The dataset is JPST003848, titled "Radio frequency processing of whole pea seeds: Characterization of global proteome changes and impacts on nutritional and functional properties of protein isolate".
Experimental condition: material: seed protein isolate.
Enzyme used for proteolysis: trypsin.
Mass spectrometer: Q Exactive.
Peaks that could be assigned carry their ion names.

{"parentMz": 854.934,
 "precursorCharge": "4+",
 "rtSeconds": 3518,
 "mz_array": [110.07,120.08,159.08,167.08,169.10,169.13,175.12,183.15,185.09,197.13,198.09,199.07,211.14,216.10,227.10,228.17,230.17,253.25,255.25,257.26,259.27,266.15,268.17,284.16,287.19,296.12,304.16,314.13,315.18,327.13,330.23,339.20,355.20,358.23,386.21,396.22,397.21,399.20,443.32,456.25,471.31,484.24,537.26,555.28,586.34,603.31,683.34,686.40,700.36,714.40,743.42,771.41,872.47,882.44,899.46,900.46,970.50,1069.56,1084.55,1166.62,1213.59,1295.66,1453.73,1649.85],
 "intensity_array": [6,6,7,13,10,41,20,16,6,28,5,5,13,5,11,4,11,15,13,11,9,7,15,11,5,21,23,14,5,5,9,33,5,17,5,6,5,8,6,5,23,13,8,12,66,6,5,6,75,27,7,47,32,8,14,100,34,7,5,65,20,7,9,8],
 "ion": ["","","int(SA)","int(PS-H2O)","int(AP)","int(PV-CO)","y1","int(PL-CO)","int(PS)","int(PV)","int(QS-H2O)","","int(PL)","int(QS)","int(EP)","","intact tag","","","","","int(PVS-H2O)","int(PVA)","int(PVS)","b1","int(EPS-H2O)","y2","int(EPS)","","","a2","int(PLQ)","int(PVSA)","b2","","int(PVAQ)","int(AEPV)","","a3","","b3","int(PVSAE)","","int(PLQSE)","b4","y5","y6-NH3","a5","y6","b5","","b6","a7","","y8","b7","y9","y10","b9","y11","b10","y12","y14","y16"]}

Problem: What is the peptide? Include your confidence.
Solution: [TMT6plex]-GAIDQGEPSEPLQSEPVSAEPVAQAPAVEER
Certainty: near certain
Other contenders: none in contention